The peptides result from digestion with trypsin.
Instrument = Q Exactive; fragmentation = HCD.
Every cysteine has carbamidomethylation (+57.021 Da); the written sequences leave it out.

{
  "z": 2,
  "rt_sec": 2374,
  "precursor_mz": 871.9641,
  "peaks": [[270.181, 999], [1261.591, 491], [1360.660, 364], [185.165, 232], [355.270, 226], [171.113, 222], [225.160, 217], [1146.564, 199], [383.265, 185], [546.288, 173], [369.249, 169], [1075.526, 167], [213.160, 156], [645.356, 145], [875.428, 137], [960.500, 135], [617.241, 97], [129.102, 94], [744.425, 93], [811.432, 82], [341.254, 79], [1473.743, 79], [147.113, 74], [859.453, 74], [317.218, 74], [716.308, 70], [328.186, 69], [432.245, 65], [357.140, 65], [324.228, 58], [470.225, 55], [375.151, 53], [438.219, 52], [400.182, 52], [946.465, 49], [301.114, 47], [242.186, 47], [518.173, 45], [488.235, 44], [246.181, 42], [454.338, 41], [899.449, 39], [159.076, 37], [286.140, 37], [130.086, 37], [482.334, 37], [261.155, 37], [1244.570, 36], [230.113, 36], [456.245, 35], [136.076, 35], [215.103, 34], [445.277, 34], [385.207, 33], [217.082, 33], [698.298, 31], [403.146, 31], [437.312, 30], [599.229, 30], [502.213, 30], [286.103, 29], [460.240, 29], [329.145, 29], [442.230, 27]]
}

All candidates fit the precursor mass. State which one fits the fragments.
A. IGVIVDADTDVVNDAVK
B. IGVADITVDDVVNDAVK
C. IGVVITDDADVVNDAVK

Choose A, IGVIVDADTDVVNDAVK.

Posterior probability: 99%
Marked peaks:
y1: 147.113
y2: 246.181
y3: 317.218
y4: 432.245
y5: 546.288
y6: 645.356
y7: 744.425
y8: 859.453
y9: 960.500
y10: 1075.526
y11: 1146.564
y12: 1261.591
y13: 1360.660
y14: 1473.743
b2: 171.113
b3: 270.181
b4: 383.265
b5: 482.334
y1-18: 129.102
y1-17: 130.086
y12-17: 1244.570
a3: 242.186
a4: 355.270
a5: 454.338
internal VI-28: 185.165
internal VI: 213.160
internal VD: 215.103
internal DT: 217.082
internal VDA: 286.140
internal NDA: 301.114
internal IVD: 328.186
internal VND: 329.145
internal GVIV: 369.249
internal VNDA: 400.182
internal DADT: 403.146
Apparently also in the isolation window: ASDTIISAASCTTNCLAPM(+15.99)ADALNK (3+), giving b2 159.076, y2 261.155, b4 375.151, y4 445.277, b5 488.235, y8 875.428, y9 946.465